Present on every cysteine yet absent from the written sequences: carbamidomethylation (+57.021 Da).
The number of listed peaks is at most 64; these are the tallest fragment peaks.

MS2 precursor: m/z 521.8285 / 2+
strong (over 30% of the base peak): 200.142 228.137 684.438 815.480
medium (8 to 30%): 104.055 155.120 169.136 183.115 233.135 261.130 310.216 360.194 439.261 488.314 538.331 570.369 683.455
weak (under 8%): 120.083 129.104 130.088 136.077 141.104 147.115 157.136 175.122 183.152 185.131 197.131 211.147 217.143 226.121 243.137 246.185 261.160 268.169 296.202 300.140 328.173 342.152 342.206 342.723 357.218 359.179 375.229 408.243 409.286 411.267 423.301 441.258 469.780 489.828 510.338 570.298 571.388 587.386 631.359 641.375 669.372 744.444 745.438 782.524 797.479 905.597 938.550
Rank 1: M[Oxidation]LVLPIVNK
Reliability: 99%
Competing matches: none
PTMs: oxidation on M1
Elemental formula: C48H87N11O12S
Calculated monoisotopic mass: 1041.6256 Da
Intensity explained: 20%
Backbone bonds with an ion: 5 of 8
From protein: Valine--tRNA ligase (valS, A0AAW8RCY7)
Taxon: Carnobacterium divergens
Precursor neutral mass: 1041.642 Da
Residues the ladder does not order: M1-L2, P5-V7
Peak assignments: 233.135 = a2; 570.369 = y5; 261.130 = b2; 683.455 = y6; 104.055 = imm. M; 782.524 = y7; 197.131 = b2-CH4SO; 261.160 = y2; 129.104 = y1-H2O; 489.828 = precursor-CH4SO++; 147.115 = y1; 296.202 = b3-CH4SO; 409.286 = b4-CH4SO; 130.088 = y1-NH3

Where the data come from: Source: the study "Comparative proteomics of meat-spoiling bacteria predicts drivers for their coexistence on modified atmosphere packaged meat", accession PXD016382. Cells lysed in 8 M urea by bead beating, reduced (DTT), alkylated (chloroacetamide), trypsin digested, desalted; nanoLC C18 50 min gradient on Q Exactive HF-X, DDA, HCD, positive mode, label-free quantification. Protease used: trypsin. MS/MS on Q Exactive HF-X, fragmentation by HCD.